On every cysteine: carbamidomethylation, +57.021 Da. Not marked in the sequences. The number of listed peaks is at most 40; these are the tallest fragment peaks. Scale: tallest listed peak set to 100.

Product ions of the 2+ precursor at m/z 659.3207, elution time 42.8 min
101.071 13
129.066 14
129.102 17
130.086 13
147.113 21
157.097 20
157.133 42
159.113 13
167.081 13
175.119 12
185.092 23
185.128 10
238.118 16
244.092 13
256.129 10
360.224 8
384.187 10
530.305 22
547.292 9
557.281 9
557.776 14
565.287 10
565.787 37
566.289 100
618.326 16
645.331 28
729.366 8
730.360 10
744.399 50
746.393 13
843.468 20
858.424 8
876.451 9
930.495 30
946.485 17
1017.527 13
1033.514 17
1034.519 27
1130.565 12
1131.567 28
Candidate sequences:
#1 AGDGSSVVDNQLR | 0.99
PTMs: none
Chemical formula: C52H88N18O22
Monoisotopic mass: 1316.6321 Da
Precursor mass error: -4.0 ppm
Bonds covered: 9 of 12
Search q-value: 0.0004
Protein match: Glucose-methanol-choline oxidoreductase N-terminal domain-containing protein (D9Q98_002402, A0A9D4Z084)
Position in protein: 586-598
What each peak is: y6 at 744.399, y8 at 930.495, y5 at 645.331, y4 at 530.305, y7 at 843.468, b2 at 129.066, a2 at 101.071, b3 at 244.092, y9 at 1017.527, y1 at 175.119

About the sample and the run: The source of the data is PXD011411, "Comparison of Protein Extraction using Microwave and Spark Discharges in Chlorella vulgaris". The biological source of the sample is Chlorella vulgaris. Recorded for this sample: material: whole cells; treatment: spark discharge; extract: pellet; time: directly processed. The digest was prepared with trypsin. Instrument: Q Exactive; fragmentation: HCD.